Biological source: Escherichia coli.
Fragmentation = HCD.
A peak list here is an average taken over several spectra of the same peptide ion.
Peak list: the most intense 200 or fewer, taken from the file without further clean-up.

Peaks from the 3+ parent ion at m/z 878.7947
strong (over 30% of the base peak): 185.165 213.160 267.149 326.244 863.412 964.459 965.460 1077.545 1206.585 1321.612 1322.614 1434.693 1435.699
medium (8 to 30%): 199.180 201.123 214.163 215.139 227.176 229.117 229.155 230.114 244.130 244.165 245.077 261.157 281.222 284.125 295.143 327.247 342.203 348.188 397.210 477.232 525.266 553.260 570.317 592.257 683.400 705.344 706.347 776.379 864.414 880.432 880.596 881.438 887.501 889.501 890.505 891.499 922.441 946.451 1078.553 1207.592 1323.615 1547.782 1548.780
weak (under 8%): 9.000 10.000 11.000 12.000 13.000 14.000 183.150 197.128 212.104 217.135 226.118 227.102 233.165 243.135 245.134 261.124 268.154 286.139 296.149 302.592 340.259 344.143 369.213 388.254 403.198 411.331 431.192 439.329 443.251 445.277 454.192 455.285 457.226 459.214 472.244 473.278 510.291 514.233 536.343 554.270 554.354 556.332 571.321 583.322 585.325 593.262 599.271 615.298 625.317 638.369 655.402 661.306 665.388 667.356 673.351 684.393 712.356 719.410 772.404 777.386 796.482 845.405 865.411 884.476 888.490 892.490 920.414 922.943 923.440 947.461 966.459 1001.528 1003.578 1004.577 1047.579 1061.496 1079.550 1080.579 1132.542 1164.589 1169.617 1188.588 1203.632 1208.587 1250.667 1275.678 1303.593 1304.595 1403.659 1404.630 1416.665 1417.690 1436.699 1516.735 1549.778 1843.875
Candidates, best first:
- NLQFM[+15.9949]PKVLLLDEITSALDESNK (prob. 98%)
Backbone bonds with an ion: 13 of 22; Organism: Escherichia coli; Residues the ladder does not order: N1-L9, N22-K23
Fragment annotation: [(261.157, "y2 +NK"), (348.188, "y3 +S"), (477.232, "y4 +E"), (592.257, "y5 +D"), (705.344, "y6 +L"), (776.379, "y7 +A"), (863.412, "y8 +S"), (964.459, "y9 +T"), (1077.545, "y10 +I"), (1206.585, "y11 +E"), (1321.612, "y12 +D"), (661.306, "y12²⁺"), (1434.693, "y13 +L"), (1547.782, "y14 +L"), (244.130, "y2-NH3"), (459.214, "y4-H2O"), (230.114, "y4-H2O²⁺"), (845.405, "y8-H2O"), (946.451, "y9-H2O"), (1303.593, "y12-H2O"), (326.244, "int. VLL"), (340.259, "int. LLL"), (342.203, "int. LLD"), (439.329, "int. VLLL"), (455.285, "int. LLLD"), (245.134, "y2-NH3+i"), (327.247, "int. VLL+i"), (593.262, "y5+i"), (706.347, "y6+i"), (777.386, "y7+i"), (864.414, "y8+i"), (865.411, "y8+2i"), (947.461, "y9-H2O+i"), (965.460, "y9+i"), (966.459, "y9+2i"), (1078.553, "y10+i"), (1079.550, "y10+2i"), (1207.592, "y11+i"), (1208.587, "y11+2i"), (1304.595, "y12-H2O+i"), (1322.614, "y12+i"), (1323.615, "y12+2i"), (1435.699, "y13+i"), (1436.699, "y13+2i"), (1548.780, "y14+i"), (1549.778, "y14+2i")]